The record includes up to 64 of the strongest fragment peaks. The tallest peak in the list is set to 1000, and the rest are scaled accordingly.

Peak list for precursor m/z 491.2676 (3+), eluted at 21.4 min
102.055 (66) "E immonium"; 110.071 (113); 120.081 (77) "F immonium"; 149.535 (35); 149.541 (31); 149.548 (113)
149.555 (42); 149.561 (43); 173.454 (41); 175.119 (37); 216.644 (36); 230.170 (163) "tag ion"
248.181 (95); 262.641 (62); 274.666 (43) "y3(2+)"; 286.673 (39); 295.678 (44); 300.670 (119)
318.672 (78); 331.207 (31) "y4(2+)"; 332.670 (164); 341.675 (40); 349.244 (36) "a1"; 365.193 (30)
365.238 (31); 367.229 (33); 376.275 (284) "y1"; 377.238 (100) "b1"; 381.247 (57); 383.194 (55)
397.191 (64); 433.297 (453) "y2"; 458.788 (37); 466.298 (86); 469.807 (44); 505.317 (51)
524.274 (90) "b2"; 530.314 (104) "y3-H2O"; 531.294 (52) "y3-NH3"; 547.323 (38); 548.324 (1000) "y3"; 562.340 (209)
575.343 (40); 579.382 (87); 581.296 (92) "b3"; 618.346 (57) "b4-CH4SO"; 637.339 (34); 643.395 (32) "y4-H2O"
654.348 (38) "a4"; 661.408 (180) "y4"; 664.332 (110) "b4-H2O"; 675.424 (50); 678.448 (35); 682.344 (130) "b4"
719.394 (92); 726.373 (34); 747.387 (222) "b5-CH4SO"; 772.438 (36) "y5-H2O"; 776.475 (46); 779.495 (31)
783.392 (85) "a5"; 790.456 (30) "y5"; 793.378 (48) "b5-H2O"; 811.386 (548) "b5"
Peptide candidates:
  (tmt)-FM(ox)GTELN(deam)GK(tmt)	confident
Monoisotopic mass: 1470.7794 Da
Mass error: +1.1 ppm
Share of listed intensity explained: 64%
Protein match: D-3-phosphoglycerate dehydrogenase (PHGDH, O43175)
Residues: 138-146
Neutral mass: 1470.781 Da
Order not shown by the fragments: none

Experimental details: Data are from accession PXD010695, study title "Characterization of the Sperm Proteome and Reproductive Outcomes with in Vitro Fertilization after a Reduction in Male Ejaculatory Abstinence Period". In terms of species, the sample is from Homo sapiens. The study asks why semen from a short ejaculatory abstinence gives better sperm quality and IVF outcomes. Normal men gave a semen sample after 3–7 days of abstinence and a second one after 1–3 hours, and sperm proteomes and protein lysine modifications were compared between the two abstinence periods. Experimental condition: material: sperm from semen; clinical group: normal. Proteolysis was carried out with trypsin. The instrument in this experiment was Orbitrap Fusion; ions were fragmented by HCD.